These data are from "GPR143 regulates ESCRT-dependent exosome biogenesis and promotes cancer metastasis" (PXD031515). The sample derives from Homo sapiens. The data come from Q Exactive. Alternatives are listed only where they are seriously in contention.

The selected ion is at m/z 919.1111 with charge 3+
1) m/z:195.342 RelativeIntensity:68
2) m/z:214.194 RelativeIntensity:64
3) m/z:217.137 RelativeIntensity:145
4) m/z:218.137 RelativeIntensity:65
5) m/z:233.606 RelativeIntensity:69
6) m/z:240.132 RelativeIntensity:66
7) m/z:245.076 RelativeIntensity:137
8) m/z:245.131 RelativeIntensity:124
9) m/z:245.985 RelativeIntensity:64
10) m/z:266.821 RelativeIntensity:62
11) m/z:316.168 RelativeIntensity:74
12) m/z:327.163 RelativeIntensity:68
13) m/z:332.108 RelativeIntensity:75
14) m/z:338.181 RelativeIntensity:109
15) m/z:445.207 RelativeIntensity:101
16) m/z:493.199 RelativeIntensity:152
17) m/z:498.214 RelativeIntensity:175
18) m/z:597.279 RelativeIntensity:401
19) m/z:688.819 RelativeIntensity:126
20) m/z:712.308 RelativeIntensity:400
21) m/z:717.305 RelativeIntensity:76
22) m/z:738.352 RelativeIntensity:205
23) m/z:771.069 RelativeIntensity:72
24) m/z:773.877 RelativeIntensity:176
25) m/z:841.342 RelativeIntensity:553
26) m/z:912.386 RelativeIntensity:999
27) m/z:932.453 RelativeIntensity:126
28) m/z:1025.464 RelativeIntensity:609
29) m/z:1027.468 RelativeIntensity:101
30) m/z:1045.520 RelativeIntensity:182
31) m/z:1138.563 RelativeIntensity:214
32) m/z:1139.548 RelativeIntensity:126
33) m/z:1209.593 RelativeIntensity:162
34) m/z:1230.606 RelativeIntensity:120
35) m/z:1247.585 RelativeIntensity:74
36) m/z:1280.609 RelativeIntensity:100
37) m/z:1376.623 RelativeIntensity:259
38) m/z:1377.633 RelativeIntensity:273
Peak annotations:
mz,ion
338.181,y2 +YR
498.214,y3 +C(cam)
597.279,y4 +V
712.308,y5 +D
841.342,y6 +E
912.386,y7 +A
1025.464,y8 +L
1138.563,y9 +L
1209.593,y10 +A
1280.609,y11 +A
245.131,b2 +LM
316.168,b3 +A
445.207,b4 +E
1045.520,b10
1247.585,b12 +SD
1376.623,b13 +E
217.137,a2
245.076,internal-DE
332.108,internal-SDE
1139.548,y9 13C
1377.633,b13 13C
Candidate peptides:
#1 LMAESTGLELSDEVAALLAEDVC(cam)YR (99%)
Modifications: carbamidomethylation on C23; Theoretical neutral mass: 2754.3092 Da; Error: +0.8 ppm; Share of listed intensity explained: 76%; Cleavages seen: 16 of 24; Protein: TAF6-like RNA polymerase II p300/CBP-associated factor-associated factor 65 kDa subunit 6L (TAF6L, Q9Y6J9); Location: 19-43; Neutral mass: 2754.311 Da